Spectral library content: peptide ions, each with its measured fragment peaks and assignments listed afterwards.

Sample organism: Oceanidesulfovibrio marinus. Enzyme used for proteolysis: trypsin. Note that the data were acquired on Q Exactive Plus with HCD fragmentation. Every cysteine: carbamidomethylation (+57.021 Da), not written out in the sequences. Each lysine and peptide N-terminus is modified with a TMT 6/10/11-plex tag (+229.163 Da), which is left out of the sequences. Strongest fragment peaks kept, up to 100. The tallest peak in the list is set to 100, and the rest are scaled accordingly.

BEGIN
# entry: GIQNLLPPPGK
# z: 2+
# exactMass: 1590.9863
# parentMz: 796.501
m/z,intensité %,attribution
376.275,100,y1
724.454,84,y5
159.091,83,
230.170,72,tag ion
489.359,66,
814.938,60,
868.544,54,b6
136.075,53,
689.347,48,
989.510,43,
629.417,38,
907.979,36,
248.180,35,
755.461,33,b5
802.432,30,
693.416,29,
530.349,28,y3
627.403,23,y4
101.071,21,immonium Q
175.119,18,
1039.045,18,
809.421,17,
830.464,16,
1174.597,16,
814.501,15,
893.981,15,
186.087,14,
750.418,14,
429.265,13,
213.087,13,
931.511,13,
915.546,13,
975.513,13,
560.304,13,
301.206,13,
258.159,12,
1014.514,12,
731.394,12,
686.388,12,
473.328,12,
244.092,12,
133.061,11,
414.225,11,
642.377,11,b4
228.134,11,
878.495,11,
979.541,11,
212.102,11,
636.393,11,
572.400,11,
571.365,10,
1015.543,10,
372.244,10,
673.827,10,
235.143,10,
159.077,10,
733.926,10,
677.422,10,
800.942,9,
827.447,9,
1103.076,9,
286.154,9,
865.962,9,
617.381,9,
924.983,9,
205.064,8,
230.113,8,
727.468,8,a5
124.039,8,
472.296,8,
287.135,7,
507.266,7,
493.268,7,
837.537,7,y6
673.327,7,
102.055,7,
120.081,7,
579.296,7,
424.182,7,
345.140,7,
269.124,7,
110.071,7,
316.095,7,
400.275,6,b2
737.174,6,
263.139,6,
705.336,6,
370.236,6,
787.986,6,p-NH3^2
359.212,6,
737.420,6,
370.729,6,
605.655,6,
1042.477,6,
1047.545,6,
402.237,6,
695.405,6,
681.337,6,
1063.564,6,
232.129,6,
END
Estimated probability: 99%

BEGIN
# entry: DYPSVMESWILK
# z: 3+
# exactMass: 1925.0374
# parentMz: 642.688
m/z,intensité %,attribution
159.091,100,immonium W
489.359,94,y2
217.133,73,
376.275,68,y1
1041.429,66,
245.128,50,
602.443,47,y3
791.413,41,b5
468.265,37,
878.365,28,
104.053,27,immonium M
120.081,26,
749.322,26,
647.349,22,
1188.494,21,
136.076,20,immonium Y
620.281,19,
448.232,19,
230.170,18,tag ion
1120.520,16,b8-H2O
261.089,15,
513.228,15,
175.119,14,
567.334,14,
692.342,13,b4
1138.528,13,b8
534.267,12,
626.371,12,
580.294,11,
1051.500,10,b7
922.453,10,b6
283.143,10,
110.071,10,
102.055,10,immonium E
232.072,9,
433.297,9,
387.203,9,int(SWI)
406.740,9,
788.521,8,y4
715.419,8,
303.131,8,
653.801,8,
365.237,8,
408.191,8,
169.097,8,
330.111,8,int(MES-H2O)
763.416,7,a5
226.118,7,
272.175,7,
875.549,7,y5
248.180,7,
548.323,7,
658.396,7,
508.259,6,b2
925.552,6,
674.333,6,b4-H2O
773.398,6,b5-H2O
756.480,6,
274.118,6,
155.081,6,
301.673,6,
438.737,5,
619.355,5,
416.215,5,
288.202,5,
183.149,5,
270.144,5,
540.319,5,
374.215,5,
995.587,5,
348.121,5,int(MES)
537.232,5,
680.412,5,
858.452,5,
463.783,5,
327.165,5,
141.102,5,
345.196,5,b1
842.515,5,
132.081,5,
199.070,4,
463.230,4,
293.112,4,
738.467,4,
688.275,4,
522.361,4,
488.356,4,
598.412,4,
115.087,4,
624.260,4,
597.406,4,
240.099,4,
384.189,4,
870.443,4,
526.248,4,
833.444,4,
311.137,4,
556.364,4,
345.156,4,
224.102,4,
END
Estimated probability: 99%

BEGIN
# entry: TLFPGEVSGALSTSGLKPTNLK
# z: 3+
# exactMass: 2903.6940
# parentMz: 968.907
m/z,intensité %,attribution
591.369,100,b3
801.503,61,y5
1157.671,58,y19^2
230.170,56,tag ion
473.328,53,
937.503,53,
444.301,48,b2
1052.606,37,b17^2
376.275,29,y1
107.690,28,
331.217,28,b1
1374.293,26,
107.728,22,
1102.561,21,
962.904,21,p-H2O^3
1216.632,19,
248.180,19,
107.653,16,
107.695,15,
741.376,14,
856.386,14,
874.489,13,b6
1231.207,12,y20^2
107.765,12,
563.374,11,a3
579.884,11,y6^2
107.732,11,
1373.791,11,
954.236,11,
664.935,10,y8^2
1338.777,9,
550.302,9,
107.658,8,
802.992,8,
1288.246,8,y21^2 iso1
489.359,8,y2
380.193,8,
1016.110,8,y16^2
1188.646,8,b10
973.547,8,b7
175.119,7,
487.280,7,
854.471,7,
594.828,7,
176.159,7,
343.254,7,
966.585,7,y15^2
758.978,7,y10^2
107.769,6,
107.725,6,
708.450,6,y9^2
242.302,6,
416.307,6,a2
974.538,6,
636.427,6,y7^2
242.318,5,
136.075,5,
818.403,5,
859.035,5,y12^2
383.192,5,int(PGEV)
671.393,5,
309.156,5,
1328.872,5,y8
603.403,5,y3
1109.645,5,
818.467,4,
923.066,4,y14^2
1204.612,4,
1338.272,4,
1603.979,4,y11
287.192,4,
242.401,4,
284.124,4,int(PGE)
242.219,4,
1148.670,4,y19-H2O^2
1038.605,4,
543.257,4,
1060.591,4,b8
242.234,4,
242.385,4,
173.150,4,
996.430,4,
1301.728,4,b11
1415.905,4,y9
1265.222,4,b21^2
120.081,4,immonium F
107.802,4,
1513.842,3,
854.134,3,
1287.746,3,y21^2
175.156,3,
515.262,3,
822.432,3,
937.022,3,
303.223,3,a1
227.103,3,
1208.670,3,b20^2
1219.623,3,
932.435,3,
426.292,3,b2-H2O
END
Estimated probability: 99%